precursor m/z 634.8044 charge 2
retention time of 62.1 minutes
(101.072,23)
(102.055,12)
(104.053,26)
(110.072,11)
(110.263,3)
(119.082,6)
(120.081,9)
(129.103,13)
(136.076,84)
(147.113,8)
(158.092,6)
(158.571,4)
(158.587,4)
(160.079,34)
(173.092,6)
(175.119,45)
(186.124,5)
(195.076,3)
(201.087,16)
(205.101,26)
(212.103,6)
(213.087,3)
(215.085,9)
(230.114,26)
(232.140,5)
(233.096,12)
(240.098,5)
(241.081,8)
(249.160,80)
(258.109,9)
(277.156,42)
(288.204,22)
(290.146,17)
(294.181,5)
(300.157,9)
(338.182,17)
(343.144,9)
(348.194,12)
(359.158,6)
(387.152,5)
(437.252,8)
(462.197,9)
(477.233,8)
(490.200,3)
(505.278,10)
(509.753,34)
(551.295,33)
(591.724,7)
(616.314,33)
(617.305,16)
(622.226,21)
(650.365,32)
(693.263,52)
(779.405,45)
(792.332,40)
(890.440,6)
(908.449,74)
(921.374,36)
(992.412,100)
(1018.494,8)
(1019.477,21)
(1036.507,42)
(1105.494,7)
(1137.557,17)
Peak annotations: 175.12 [y1+ +R], 338.18 [y2+ +Y], 437.25 [y3+ +V], 551.30 [y4+ +N], 650.37 [y5+ +V], 779.41 [y6+ +E], 908.45 [y7+ +E], 1036.51 [y8+ +Q], 1137.56 [y9+ +T], 233.10 [b2+ +MT], 490.20 [b4+ +QE], 158.09 [y1-NH3+], 890.44 [y7-H2O+], 1018.49 [y8-H2O+], 1019.48 [y8-NH3+], 509.75 [y8-H2O++], 215.09 [b2-H2O+], 343.14 [b3-H2O+], 205.10 [a2+], 212.10 [int TQ-H2O], 230.11 [int TQ], 240.10 [int QE-H2O], 258.11 [int QE], 359.16 [int TQE], 387.15 [int QEE], 101.07 [immonium Q], 102.06 [immonium E], 104.05 [immonium M], 136.08 [immonium Y]
Possible sequences:
* MTQEEVNVYR - 90%
Mods: none | Elemental formula: C53H85N15O19S | Precursor mass error: +6.0 ppm | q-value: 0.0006 | Species: Gallus gallus | Precursor neutral mass: 1267.594 Da
Apparently also in the isolation window: YLAEVAC(cam)GDDR, charge 2, m/z 634.78; its peaks: 277.16 [b2+], 290.15 [y2+], 348.19 [b3+], 462.20 [y4+], 477.23 [b4+], 622.23 [y5+], 693.26 [y6+], 792.33 [y7+], 921.37 [y8+], 992.41 [y9+], 1105.49 [y10+]

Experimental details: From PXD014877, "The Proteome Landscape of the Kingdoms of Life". The proteins were cleaved with trypsin. Tandem mass spectra were obtained on Q Exactive by means of HCD fragmentation.